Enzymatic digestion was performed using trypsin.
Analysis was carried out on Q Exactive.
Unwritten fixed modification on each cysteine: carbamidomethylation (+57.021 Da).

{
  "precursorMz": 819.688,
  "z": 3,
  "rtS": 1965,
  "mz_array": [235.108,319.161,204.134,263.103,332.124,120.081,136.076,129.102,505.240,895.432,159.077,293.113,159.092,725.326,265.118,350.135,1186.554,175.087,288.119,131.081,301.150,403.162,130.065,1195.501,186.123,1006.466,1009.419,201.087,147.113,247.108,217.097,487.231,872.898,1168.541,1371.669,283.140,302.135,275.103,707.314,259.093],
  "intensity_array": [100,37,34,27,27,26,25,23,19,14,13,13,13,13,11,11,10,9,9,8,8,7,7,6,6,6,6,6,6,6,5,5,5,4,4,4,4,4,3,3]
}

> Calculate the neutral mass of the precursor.
Using (m/z − 1.00728) × 3, the mass is 2456.042 Da.

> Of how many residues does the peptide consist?
Length: 21 residues.

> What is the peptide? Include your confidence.
DFSAEYEEDGKYQGLGYWN(deam)GK
Conf.: secure

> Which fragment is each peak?
y1+ 147.113
y2+ 204.134
y3+ 319.161
y4+ 505.240
y6+ 725.326
y8+ 895.432
y10+ 1186.554
y12+ 1371.669
y15++ 872.898
b2+ 263.103
b3+ 350.135
y1-H2O+ 129.102
y2-H2O+ 186.123
y3-H2O+ 301.150
y3-NH3+ 302.135
y4-H2O+ 487.231
y9-NH3+ 1006.466
b3-H2O+ 332.124
b4-H2O+ 403.162
a2+ 235.108
internal SA-CO 131.081
internal SA 159.077
internal AE 201.087
internal EE 259.093
internal EY-CO 265.118
internal EY-H2O 275.103
internal SAE 288.119
internal EY 293.113
F immonium 120.081
Y immonium 136.076
W immonium 159.092

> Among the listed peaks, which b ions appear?
b2 and b3.

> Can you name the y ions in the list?
y1, y2, y3, y4, y6, y8, y10, y12 and y15.